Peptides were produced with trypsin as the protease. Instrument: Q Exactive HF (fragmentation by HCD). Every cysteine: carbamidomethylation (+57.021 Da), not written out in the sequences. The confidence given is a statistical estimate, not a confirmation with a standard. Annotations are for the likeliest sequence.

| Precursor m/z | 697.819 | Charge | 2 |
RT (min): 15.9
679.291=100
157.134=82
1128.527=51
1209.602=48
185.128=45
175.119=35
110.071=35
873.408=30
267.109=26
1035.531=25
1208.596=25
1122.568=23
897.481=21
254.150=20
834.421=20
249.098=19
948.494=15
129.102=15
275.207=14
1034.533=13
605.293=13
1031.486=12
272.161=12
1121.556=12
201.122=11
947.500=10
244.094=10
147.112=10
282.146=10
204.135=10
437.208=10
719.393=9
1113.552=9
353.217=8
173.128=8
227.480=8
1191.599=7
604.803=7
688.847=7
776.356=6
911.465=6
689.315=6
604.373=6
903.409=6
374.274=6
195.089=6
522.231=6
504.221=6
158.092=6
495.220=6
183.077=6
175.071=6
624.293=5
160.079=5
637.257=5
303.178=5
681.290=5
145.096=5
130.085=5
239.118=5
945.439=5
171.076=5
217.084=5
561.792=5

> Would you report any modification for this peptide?
Yes (acetylation on the N-terminus).

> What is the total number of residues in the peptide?
Its length is 12 residues.

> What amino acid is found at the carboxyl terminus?
Arginine, written R.

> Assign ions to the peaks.
110.071: immonium H
158.092: y1-NH3
175.119: y1
249.098: b2-H2O
267.109: b2
437.208: y7^2
504.221: b5-H2O
522.231: b5
624.293: y11-H2O^2
776.356: y6
873.408: y7
1031.486: y9
1128.527: y10

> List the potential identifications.
(ac)-SHPSAPPPYEDR (99%)

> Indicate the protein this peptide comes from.
PP1201 protein (TMBIM1, Q6QRN7), residues 2 to 13.

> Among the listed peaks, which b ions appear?
b2 and b5.

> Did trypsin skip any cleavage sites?
Missed sites: 0.